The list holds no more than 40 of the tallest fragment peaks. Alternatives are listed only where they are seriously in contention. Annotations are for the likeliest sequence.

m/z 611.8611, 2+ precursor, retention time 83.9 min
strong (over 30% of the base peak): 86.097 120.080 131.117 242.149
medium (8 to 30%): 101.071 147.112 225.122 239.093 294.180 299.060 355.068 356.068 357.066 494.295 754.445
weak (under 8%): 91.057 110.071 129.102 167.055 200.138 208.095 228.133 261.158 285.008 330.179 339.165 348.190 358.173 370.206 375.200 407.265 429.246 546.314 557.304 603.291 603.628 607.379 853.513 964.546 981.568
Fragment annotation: 86.097 -> immonium L/I | 101.071 -> immonium Q | 120.080 -> immonium F | 129.102 -> y1-H2O | 147.112 -> y1 | 200.138 -> int QV-CO | 225.122 -> b2-NH3 | 228.133 -> int QV | 242.149 -> b2 | 261.158 -> int FL | 294.180 -> y2 | 330.179 -> int FLS-H2O | 348.190 -> int FLS | 370.206 -> b3 | 375.200 -> int QVF | 407.265 -> y3 | 494.295 -> y4 | 546.314 -> y9-H2O++ | 607.379 -> y5 | 754.445 -> y6 | 853.513 -> y7 | 964.546 -> y8-NH3 | 981.568 -> y8
Sequences that fit:
1. LQQVFLSIFK (high)
Elemental formula: C60H95N13O14
Error: -3.7 ppm
Explained intensity: 63%
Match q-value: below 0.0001
Neutral mass: 1221.708 Da
Residues whose order the peaks leave open: L1-Q2

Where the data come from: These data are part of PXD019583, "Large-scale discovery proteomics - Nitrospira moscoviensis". The biological material was derived from Nitrospira moscoviensis. The proteins were cleaved with trypsin. Spectra from Q Exactive.